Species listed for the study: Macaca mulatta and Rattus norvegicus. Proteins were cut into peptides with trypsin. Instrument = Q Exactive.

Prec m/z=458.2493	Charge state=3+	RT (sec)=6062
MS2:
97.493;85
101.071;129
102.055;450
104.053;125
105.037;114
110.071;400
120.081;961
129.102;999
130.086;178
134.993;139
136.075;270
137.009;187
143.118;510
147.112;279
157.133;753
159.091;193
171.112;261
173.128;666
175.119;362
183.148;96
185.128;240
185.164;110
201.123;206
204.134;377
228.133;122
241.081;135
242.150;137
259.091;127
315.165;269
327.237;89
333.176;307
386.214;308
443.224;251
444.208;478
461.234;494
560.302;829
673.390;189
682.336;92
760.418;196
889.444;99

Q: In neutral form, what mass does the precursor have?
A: Taking the proton mass 1.00728 off the m/z and then multiplying by 3 gives 1371.726 Da.

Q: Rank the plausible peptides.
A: ALGLEESLVQEGK (firm)

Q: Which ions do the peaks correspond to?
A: y1 +K at 147.112 | y2 +G at 204.134 | y3 +E at 333.176 | y4 +Q at 461.234 | y5 +V at 560.302 | y6 +L at 673.390 | y7 +S at 760.418 | b2 +AL at 185.128 | b3 +G at 242.150 | y1-H2O at 129.102 | y1-NH3 at 130.086 | y3-H2O at 315.165 | y4-H2O at 443.224 | y4-NH3 at 444.208 | b7-H2O at 682.336 | a2 at 157.133 | internal LG-CO at 143.118 | internal LG at 171.112 | internal SL-CO at 173.128 | internal SL at 201.123 | internal VQ at 228.133 | internal EE-H2O at 241.081 | internal EE at 259.091 | Q immonium at 101.071 | E immonium at 102.055

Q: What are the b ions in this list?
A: b2 and b3.